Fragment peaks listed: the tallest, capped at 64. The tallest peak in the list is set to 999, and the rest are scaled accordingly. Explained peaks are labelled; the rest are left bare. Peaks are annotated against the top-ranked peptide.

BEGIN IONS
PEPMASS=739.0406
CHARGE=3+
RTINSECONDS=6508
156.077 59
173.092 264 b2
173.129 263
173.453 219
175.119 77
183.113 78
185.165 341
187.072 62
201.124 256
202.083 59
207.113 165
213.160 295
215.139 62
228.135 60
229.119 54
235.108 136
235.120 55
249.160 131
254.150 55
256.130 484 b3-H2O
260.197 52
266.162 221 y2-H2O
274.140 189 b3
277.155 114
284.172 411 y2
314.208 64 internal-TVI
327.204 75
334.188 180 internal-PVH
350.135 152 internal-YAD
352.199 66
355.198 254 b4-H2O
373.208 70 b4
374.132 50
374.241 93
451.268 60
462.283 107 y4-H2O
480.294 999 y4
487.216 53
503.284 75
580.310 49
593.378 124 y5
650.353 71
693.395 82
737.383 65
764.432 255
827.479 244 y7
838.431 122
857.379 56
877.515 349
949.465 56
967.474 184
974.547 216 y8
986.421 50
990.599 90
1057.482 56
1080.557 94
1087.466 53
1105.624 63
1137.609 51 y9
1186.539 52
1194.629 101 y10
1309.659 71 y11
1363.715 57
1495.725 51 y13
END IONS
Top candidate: TATVIYADAN(deam)GYFSFIPVHK, probability 98%
Mods: deamidation on N10
Chemical formula: C105H151N23O30
Theoretical neutral mass: 2214.0997 Da
Precursor error: +0.1 ppm
Matched intensity: 47%
Backbone bonds with an ion: 12 of 19
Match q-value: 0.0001
Protein's organism: Fusobacterium nucleatum
Observed mass: 2214.100 Da
Residues whose order the peaks leave open: T1-A2, I5-A7, D8-A9, S14-F15, P17-V18, H19-K20

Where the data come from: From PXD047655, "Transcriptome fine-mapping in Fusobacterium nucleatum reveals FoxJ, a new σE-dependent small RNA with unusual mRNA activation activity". The analysed material came from Fusobacterium nucleatum subsp. nucleatum ATCC 23726. Sample details: strain: ATCC 23726; material: cells; genome: NZ_CP028109.1. Protein cleavage by trypsin. Instrument and fragmentation method: Orbitrap Fusion, HCD.